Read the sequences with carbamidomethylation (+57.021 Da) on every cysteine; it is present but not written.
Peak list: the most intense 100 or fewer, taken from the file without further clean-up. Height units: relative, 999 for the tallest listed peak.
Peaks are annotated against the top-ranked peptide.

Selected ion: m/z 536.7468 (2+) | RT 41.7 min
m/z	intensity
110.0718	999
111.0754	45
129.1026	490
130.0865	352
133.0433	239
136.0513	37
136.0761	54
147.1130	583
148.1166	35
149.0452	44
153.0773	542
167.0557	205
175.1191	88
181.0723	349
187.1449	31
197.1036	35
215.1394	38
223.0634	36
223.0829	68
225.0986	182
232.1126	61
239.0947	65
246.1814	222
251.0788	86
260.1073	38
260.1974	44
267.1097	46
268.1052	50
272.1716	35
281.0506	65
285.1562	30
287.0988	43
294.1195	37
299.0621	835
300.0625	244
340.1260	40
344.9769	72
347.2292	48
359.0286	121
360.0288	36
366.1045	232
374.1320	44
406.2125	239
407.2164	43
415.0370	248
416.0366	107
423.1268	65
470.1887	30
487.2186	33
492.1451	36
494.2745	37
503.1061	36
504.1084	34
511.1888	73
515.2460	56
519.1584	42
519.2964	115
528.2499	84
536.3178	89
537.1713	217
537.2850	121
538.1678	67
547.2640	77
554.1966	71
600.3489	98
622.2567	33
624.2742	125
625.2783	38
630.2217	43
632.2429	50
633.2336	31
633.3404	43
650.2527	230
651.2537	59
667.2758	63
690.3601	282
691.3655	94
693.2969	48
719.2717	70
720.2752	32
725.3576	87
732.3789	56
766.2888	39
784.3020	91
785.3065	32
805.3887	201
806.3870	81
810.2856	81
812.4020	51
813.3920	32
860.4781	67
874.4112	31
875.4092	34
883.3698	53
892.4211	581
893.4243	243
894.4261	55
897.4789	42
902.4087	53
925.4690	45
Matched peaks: 147.1130 = y1 | 246.1814 = y2 | 406.2125 = y3 | 519.2964 = y4 | 633.3404 = y5 | 690.3601 = y6 | 805.3887 = y7 | 892.4211 = y8 | 181.0723 = b1 | 268.1052 = b2 | 554.1966 = b5 | 667.2758 = b6 | 129.1026 = y1-H2O | 130.0865 = y1-NH3 | 874.4112 = y8-H2O | 650.2527 = b6-NH3 | 810.2856 = b7-NH3 | 153.0773 = a1 | 232.1126 = int(CV-CO) | 260.1073 = int(CV) | 285.1562 = int(GNL) | 287.0988 = int(DGN) | 374.1320 = int(SDGN) | 110.0718 = immonium H | 133.0433 = immonium C(cam) | 111.0754 = immonium H iso1 | 148.1166 = y1 iso1 | 407.2164 = y3 iso1 | 651.2537 = b6-NH3 iso1 | 691.3655 = y6 iso1 | 806.3870 = y7 iso1 | 875.4092 = y8-H2O iso1 | 893.4243 = y8 iso1 | 894.4261 = y8 iso2
Ranked matches:
  [+43.0058]-HSDGNLCVK (0.99)
Modified residues: carbamylation on the N-terminus
Molecular formula: C42H69N15O16S
Calculated monoisotopic mass: 1071.4767 Da
Error: +2.1 ppm
Protein's organism: Homo sapiens
Measured neutral mass: 1071.479 Da

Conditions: Sample: Homo sapiens. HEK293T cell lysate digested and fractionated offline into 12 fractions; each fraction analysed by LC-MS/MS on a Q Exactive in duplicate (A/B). Sample conditions: strain: HEK293T; material: cells; method: Q Exactive, data-dependent MS/MS. Peptides were generated by digestion with trypsin. Fragmentation mode: HCD.